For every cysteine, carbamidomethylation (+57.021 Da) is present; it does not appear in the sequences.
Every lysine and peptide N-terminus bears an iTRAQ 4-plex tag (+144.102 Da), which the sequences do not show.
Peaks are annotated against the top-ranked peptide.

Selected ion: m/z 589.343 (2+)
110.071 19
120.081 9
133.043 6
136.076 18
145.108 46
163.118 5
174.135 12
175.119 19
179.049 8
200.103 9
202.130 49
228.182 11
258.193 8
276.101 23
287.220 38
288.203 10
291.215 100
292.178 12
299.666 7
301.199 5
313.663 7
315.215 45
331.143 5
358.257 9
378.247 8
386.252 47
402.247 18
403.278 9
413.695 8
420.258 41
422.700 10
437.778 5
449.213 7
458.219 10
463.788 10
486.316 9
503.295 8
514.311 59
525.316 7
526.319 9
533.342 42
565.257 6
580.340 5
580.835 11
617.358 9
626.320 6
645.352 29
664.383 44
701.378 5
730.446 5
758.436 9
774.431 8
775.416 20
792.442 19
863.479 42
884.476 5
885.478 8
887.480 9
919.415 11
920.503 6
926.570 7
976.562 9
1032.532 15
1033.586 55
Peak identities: 291.22 y1, 420.26 y2, 533.34 y3, 664.38 y4, 792.44 y5, 863.48 y6, 976.56 y7, 202.13 b1, 315.22 b2, 386.25 b3, 514.31 b4, 645.35 b5, 758.44 b6, 887.48 b7, 402.25 y2-H2O, 774.43 y5-H2O, 775.42 y5-NH3, 174.14 a1, 287.22 a2, 358.26 a3, 486.32 a4, 617.36 a5, 730.45 a6, 580.34 precursor-H2O++, 580.84 precursor-NH3++, 200.10 int(AQ), 331.14 int(AQM), 145.11 tag ion
First choice: GIAQMLEK
Assignment confidence: confident
PTMs: only the fixed ones
Formula: C46[13C]6H92N12[15N]2O14S
Stretches of unproven order: none

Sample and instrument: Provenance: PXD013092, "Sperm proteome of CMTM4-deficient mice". Species: Mus musculus. Sample conditions: material: sperm; itraq mix: Cmtm4 knockout and wild type. Protease used: trypsin. Run on Q Exactive.